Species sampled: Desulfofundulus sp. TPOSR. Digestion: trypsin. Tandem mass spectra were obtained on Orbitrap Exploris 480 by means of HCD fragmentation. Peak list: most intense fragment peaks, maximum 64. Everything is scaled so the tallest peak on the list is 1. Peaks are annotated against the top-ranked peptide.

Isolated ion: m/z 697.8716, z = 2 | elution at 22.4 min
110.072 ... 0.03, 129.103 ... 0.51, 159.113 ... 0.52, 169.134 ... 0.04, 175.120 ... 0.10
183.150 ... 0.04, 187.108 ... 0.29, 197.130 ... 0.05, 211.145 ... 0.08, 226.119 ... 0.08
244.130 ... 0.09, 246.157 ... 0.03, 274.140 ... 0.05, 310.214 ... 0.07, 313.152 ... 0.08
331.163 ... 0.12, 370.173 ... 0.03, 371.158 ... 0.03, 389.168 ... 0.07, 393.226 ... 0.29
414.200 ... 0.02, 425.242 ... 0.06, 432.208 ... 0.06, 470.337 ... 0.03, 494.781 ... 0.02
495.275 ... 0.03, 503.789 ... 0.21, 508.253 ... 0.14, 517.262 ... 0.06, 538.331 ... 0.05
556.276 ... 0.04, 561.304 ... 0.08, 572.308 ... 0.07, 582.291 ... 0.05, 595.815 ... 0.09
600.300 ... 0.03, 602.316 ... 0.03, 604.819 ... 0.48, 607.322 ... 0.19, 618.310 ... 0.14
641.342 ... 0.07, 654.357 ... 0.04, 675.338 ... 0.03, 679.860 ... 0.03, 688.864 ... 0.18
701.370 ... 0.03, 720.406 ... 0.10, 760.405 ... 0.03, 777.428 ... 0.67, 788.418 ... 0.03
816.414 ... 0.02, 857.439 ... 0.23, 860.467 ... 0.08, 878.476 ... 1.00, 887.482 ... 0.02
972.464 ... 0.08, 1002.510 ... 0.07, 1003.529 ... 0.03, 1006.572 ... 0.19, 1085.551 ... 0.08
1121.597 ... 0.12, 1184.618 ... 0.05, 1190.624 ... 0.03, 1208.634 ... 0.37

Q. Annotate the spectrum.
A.
175.120,y1
246.157,y2
393.226,y3
508.253,y4
607.322,y5
720.406,y6
777.428,y7
878.476,y8
1006.572,y9
503.789,y9^2
1121.597,y10
561.304,y10^2
1208.634,y11
604.819,y11^2
654.357,y12^2
187.108,b2
274.140,b3
389.168,b4
517.262,b5
618.310,b6
675.338,b7
788.418,b8
887.482,b9
1002.510,b10
760.405,y7-17
860.467,y8-18
494.781,y9-18^2
495.275,y9-17^2
1190.624,y11-18
595.815,y11-18^2
371.158,b4-18
600.300,b6-18
159.113,a2
688.864,precursor-18^2
244.130,internal-DK
313.152,internal-SDK-18
331.163,internal-SDK
432.208,internal-SDKT

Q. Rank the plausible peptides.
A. {"SVSDKTGLVDFAR": "confident"}

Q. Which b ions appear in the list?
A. b2, b3, b4, b5, b6, b7, b8, b9 and b10.